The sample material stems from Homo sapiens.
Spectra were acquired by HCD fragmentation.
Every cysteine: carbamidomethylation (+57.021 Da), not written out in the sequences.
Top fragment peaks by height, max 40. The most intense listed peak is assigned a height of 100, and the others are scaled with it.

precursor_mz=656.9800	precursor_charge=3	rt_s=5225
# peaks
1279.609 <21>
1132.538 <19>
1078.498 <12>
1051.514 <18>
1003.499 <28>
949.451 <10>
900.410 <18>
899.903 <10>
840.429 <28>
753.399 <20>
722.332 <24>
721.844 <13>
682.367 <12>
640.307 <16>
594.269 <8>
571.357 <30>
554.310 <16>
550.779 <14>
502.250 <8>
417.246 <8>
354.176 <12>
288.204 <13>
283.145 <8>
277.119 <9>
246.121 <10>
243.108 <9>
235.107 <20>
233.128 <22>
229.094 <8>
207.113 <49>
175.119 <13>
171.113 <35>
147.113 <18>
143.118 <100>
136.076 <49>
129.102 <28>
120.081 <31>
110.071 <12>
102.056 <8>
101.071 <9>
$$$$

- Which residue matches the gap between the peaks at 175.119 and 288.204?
  Here the gap is 113.085, a match for leucine or isoleucine (L/I) with its residue mass of 113.084.

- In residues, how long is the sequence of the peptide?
  Residues: 17.

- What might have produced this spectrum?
  - GLGGNQYFEYSAQHEIR, probability 99%

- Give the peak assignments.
  y1 +R (175.12); y2 +I (288.20); y3 +E (417.25); y4 +H (554.31); y5 +Q (682.37); y6 +A (753.40); y7 +S (840.43); y8 +Y (1003.50); y8^2+ (502.25); y9 +E (1132.54); y10 +F (1279.61); y10^2+ (640.31); y11^2+ +Y (721.84); y15^2+ (899.90); b2 +GL (171.11); a2 (143.12); int. GGN (229.09); int. NQ (243.11); int. FE (277.12); imm(Q) (101.07); imm(E) (102.06); imm(H) (110.07); imm(F) (120.08); imm(Y) (136.08); y15^2+ 13C (900.41)

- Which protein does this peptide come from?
  Polypeptide N-acetylgalactosaminyltransferase 3 (GALNT3, Q14435), residues 537 to 553.